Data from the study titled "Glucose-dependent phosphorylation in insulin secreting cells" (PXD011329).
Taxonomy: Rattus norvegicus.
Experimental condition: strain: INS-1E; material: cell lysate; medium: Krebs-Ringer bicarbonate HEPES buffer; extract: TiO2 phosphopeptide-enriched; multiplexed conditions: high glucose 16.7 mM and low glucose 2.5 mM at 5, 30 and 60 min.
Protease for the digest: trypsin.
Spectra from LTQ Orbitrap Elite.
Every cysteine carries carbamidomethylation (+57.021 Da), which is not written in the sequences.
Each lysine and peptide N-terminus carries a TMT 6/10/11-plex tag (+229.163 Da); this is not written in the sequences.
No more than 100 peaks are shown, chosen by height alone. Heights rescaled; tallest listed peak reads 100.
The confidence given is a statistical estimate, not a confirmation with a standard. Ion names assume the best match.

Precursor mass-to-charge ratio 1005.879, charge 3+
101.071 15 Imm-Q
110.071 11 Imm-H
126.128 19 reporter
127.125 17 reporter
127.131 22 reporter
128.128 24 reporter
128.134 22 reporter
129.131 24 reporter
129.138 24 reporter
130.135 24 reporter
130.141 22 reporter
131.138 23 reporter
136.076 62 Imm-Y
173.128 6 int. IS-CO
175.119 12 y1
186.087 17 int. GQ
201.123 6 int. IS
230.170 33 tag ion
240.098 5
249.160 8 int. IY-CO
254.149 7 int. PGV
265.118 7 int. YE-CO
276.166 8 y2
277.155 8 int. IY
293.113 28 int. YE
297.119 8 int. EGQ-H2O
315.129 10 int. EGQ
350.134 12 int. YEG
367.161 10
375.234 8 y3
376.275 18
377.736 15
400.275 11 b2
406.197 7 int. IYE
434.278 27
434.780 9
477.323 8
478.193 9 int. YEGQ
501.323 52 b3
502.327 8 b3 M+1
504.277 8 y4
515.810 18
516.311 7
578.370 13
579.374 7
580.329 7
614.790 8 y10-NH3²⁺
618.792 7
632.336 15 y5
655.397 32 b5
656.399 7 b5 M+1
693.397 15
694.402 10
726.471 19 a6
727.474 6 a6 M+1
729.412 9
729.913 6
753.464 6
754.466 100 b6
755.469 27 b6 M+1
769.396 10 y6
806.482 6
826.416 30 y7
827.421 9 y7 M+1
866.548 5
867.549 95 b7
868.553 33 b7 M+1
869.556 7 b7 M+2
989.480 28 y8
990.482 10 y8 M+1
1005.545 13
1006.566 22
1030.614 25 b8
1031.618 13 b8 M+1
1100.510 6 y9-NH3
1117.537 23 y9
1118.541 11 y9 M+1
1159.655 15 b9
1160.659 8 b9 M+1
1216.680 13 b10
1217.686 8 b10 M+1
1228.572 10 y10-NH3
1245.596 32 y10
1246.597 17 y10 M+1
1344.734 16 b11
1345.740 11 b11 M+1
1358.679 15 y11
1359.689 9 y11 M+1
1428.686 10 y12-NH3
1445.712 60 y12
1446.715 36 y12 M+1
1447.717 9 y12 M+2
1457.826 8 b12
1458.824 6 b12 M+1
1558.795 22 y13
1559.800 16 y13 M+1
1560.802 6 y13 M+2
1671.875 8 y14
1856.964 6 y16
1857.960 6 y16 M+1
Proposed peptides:
1. GLTPGVIYEGQLISIQQYGHQEVTR (confidence 99%)
Molecular formula: C132[13C]4H216N35[15N]O41; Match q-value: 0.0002; Measured neutral mass: 3014.615 Da